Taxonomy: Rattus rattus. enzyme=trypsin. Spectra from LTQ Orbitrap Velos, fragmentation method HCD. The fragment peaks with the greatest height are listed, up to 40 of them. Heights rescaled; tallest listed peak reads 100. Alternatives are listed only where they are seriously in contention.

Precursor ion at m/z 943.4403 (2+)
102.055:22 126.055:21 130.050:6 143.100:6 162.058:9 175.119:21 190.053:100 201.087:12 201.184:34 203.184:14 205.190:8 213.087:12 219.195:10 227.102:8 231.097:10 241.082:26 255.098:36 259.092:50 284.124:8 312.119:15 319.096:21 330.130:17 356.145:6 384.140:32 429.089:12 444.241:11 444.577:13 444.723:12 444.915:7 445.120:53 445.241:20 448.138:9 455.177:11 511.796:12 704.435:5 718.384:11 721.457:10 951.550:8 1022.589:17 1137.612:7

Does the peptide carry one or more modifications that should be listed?
Yes. On the peptide: acetylation on the N-terminus, oxidation on M1 and an iTRAQ 8-plex tag on K12.

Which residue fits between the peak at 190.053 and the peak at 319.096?
Gap: 129.043 | Match: glutamate (E) | Residue mass: 129.043

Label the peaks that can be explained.
mz,ion
175.119,y1
721.457,y3
951.550,y5
1022.589,y6
511.796,y6(2+)
1137.612,y7
190.053,b1
319.096,b2
448.138,b3
704.435,y3-NH3
255.098,b2-CH4SO
384.140,b3-CH4SO
455.177,b4-CH4SO
162.058,a1
312.119,internal EEA-H2O
330.130,internal EEA
102.055,immonium E

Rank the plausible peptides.
[Acetyl]-M[Oxidation]EEAETDATENK[iTRAQ8plex]R (confidence 0.99)

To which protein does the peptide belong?
Polycomb group RING finger protein 6 (Pcgf6, Q5XI70, Rattus norvegicus), residues 1 to 13.

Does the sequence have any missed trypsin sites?
Missed sites: 1, after K12.